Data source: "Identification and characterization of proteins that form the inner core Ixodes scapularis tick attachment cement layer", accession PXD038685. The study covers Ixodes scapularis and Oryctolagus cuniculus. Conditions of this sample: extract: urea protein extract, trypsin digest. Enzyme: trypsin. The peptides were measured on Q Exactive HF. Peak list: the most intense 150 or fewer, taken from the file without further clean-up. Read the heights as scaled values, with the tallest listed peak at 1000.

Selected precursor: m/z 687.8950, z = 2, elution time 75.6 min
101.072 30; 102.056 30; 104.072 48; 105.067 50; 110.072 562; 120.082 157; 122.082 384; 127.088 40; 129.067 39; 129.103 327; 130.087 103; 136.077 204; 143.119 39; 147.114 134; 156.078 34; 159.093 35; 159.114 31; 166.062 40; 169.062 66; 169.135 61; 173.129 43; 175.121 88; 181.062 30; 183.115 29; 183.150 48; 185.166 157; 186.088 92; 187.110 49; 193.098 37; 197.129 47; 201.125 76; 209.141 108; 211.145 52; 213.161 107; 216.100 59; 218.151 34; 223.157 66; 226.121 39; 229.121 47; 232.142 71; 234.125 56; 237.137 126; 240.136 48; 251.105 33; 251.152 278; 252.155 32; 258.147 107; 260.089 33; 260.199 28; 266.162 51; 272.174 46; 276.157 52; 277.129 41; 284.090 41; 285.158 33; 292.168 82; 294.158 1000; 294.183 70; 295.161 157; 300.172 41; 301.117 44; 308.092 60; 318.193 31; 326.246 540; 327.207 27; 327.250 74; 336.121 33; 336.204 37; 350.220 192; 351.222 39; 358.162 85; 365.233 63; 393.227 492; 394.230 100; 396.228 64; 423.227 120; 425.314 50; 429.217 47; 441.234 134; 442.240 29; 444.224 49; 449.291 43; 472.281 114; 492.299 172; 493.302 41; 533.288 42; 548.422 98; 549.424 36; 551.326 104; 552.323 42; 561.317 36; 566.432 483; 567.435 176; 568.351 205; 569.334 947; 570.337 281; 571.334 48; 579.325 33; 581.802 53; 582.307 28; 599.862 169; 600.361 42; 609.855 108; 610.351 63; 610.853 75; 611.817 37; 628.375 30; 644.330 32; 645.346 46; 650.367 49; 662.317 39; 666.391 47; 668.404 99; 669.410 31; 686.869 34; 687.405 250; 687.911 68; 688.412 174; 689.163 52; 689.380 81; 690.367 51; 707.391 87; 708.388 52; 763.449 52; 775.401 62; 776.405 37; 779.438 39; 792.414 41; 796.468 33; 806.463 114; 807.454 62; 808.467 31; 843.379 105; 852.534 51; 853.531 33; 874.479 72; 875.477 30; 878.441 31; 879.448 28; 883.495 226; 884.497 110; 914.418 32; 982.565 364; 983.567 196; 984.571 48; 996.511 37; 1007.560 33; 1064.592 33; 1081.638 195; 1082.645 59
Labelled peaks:
y1 +K	147.114
y2 +E	276.157
y4 +PV	472.281
y5 +P	569.334
y6 +V	668.404
y7 +Q	796.468
y8 +S	883.495
y9 +V	982.565
y10 +V	1081.638
y11^2 +H	609.855
b2 +[+43.0058]-LH	294.158
b3 +V	393.227
b4 +V	492.299
b5 +S	579.325
b6 +Q	707.391
b7 +V	806.463
y1-NH3	130.087
y2-H2O	258.147
y5-H2O	551.326
y7-NH3	779.438
b5-H2O	561.317
b6-NH3	690.367
a1	129.103
a2	266.162
a3	365.233
internal VS-CO	159.114
internal VP-CO	169.135
internal VS	187.110
internal VP	197.129
internal VE-CO	201.125
internal HV-CO	209.141
internal SQ	216.100
internal VE	229.121
internal HV	237.137
internal VPP	294.183
internal HVV	336.204
internal PPVE	423.227
imm(Q)	101.072
imm(E)	102.056
imm(H)	110.072
b2 13C	295.161
b3 13C	394.230
b4 13C	493.302
y5 13C	570.337
y11^2 13C	610.351
y11^2 13C2	610.853
y6 13C	669.410
b6 13C	708.388
y8 13C	884.497
y9 13C	983.567
y9 13C2	984.571
y10 13C	1082.645
Rank 1: [+43.0058]-LHVVSQVPPVEK (fairly high)
Modified residues: carbamylation on the N-terminus | Calculated mass: 1373.7667 Da | Mass error: +6.4 ppm | Explained intensity: 51% | Bonds covered: 10 of 11 | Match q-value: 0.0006 | Order taken from the database: P9-V10